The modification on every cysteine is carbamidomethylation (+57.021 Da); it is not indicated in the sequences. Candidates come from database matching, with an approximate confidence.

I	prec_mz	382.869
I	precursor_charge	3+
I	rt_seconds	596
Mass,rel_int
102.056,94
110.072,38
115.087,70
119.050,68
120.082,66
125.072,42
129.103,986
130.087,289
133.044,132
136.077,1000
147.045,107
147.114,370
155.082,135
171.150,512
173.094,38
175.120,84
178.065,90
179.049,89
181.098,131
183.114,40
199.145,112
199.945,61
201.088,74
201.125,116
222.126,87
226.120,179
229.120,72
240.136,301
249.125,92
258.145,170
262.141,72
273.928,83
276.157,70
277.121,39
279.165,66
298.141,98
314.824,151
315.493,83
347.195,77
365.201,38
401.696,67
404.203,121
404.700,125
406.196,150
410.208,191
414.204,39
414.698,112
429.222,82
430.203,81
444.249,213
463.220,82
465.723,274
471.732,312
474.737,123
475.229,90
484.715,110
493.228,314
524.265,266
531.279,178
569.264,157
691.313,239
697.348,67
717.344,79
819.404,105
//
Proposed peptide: VVEKCSPAEK
How sure: 99%
Alternative assignments: none
Mods: only the fixed ones; Elemental formula: C48H83N13O17S; Monoisotopic mass: 1145.5751 Da; Cleavages seen: 9 of 9; Species: Homo sapiens; Observed mass: 1145.585 Da
Marked peaks: 129.103 -> y1-H2O; 171.150 -> a2; 147.114 -> y1; 130.087 -> y1-NH3; 465.723 -> y8-H2O²⁺; 524.265 -> y9²⁺; 691.313 -> y6; 444.249 -> y4; 410.208 -> y7²⁺; 531.279 -> y5; 258.145 -> y2-H2O; 133.044 -> imm C(cam); 199.145 -> b2; 819.404 -> y7; 298.141 -> PAE internal; 102.056 -> imm E; 347.195 -> y3; 276.157 -> y2; 401.696 -> y7-NH3²⁺

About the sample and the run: The sample was sourced from Homo sapiens. Sample details: method: Q Exactive, LC-MS/MS. The protease here was trypsin. The method of fragmentation was HCD.